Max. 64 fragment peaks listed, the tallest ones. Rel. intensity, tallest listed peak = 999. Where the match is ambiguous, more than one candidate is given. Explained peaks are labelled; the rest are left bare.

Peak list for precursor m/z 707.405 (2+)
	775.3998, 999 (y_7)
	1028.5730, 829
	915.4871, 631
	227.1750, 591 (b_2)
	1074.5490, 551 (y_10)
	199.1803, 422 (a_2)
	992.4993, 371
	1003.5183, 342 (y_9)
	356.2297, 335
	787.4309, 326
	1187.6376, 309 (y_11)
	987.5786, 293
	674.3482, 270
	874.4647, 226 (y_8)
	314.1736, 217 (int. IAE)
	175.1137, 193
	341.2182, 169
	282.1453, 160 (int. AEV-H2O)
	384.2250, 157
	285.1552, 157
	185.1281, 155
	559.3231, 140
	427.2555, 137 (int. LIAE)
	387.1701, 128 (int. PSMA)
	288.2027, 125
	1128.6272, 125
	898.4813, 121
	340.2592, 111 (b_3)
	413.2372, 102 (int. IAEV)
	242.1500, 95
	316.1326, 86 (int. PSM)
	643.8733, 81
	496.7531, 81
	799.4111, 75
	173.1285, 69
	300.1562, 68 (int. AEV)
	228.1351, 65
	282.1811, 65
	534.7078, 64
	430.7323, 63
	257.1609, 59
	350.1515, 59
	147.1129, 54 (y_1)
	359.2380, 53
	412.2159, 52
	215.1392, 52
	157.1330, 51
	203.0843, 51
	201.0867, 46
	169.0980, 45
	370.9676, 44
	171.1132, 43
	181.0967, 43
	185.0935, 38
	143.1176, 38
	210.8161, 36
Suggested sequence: ILIAEVPSMAIEK (confidence 0.99)
Modifications: none; Calculated mass: 1412.7949 Da; Matched intensity: 44%; Bond coverage: 6 of 12; Observed mass: 1412.795 Da; Order not fixed by the main ion series: P7-E12
Probably co-isolated: GGIGVIQIDEAALR, 2+, precursor 706.40. Ions: 228.1351 b_3; 285.1552 b_4; 288.2027 y_2; 359.2380 y_3; 384.2250 b_5; 559.3231 y_5; 674.3482 y_6; 787.4309 y_7; 915.4871 y_8; 1028.5730 y_9

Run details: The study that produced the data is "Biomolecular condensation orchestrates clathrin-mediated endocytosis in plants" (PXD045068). Sample species: Arabidopsis thaliana. The study asks how the disordered TPLATE complex subunits AtEH1 and AtEH2 drive biomolecular condensation during clathrin-mediated endocytosis in plants. Proximity labelling with AtEH1 fused to TurboID in Arabidopsis cell suspension cultures identified proximal proteins, compared against a large set of TurboID experiments with unrelated baits. Protease used: trypsin. Data were collected on Q Exactive.